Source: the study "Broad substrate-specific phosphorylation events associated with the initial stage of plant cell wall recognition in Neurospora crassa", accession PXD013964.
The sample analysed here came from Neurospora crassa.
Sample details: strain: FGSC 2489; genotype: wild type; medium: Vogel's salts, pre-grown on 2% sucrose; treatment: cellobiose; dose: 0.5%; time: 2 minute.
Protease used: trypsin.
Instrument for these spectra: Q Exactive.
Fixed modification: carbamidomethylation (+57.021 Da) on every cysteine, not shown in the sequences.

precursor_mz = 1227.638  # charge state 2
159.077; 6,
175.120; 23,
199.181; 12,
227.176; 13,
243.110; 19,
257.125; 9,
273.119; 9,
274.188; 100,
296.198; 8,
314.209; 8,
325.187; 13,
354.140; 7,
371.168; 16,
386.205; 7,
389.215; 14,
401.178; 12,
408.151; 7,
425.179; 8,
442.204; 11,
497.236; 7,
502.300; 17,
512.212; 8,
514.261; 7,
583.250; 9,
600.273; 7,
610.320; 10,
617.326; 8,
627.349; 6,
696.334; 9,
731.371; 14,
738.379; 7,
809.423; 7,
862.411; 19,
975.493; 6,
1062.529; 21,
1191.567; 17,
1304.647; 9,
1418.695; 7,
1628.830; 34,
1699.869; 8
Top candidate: ILSANQQAPLNIESLMNDIDVR
Confidence: 0.99
Close rivals: -
Mods: none; Elemental formula: C104H176N30O36S; Matched intensity: 88%; Bonds covered: 17 of 21; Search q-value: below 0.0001; From protein: Heat shock protein hsp88 (hsp88, O74225); Taxon: Neurospora crassa; Neutral mass: 2453.261 Da; Order not fixed by the main ion series: A4-Q6, P9-L10
Peak assignments: SA internal (159.08), y1+ (175.12), a2+ (199.18), b2+ (227.18), NQ internal (243.11), QQ internal (257.13), SAN internal (273.12), y2+ (274.19), b3-H2O+ (296.20), b3+ (314.21), PLN internal (325.19), NQQ internal (371.17), LSAN internal (386.21), y3+ (389.22), SANQ internal (401.18), ANQQ internal (442.20), y4+ (502.30), b6-NH3+ (610.32), y5+ (617.33), b6+ (627.35), y6+ (731.37), b7-NH3+ (738.38), b8-NH3+ (809.42), y7+ (862.41), y8+ (975.49), y9+ (1062.53), y10+ (1191.57), y11+ (1304.65), y12+ (1418.70), y14+ (1628.83), y15+ (1699.87)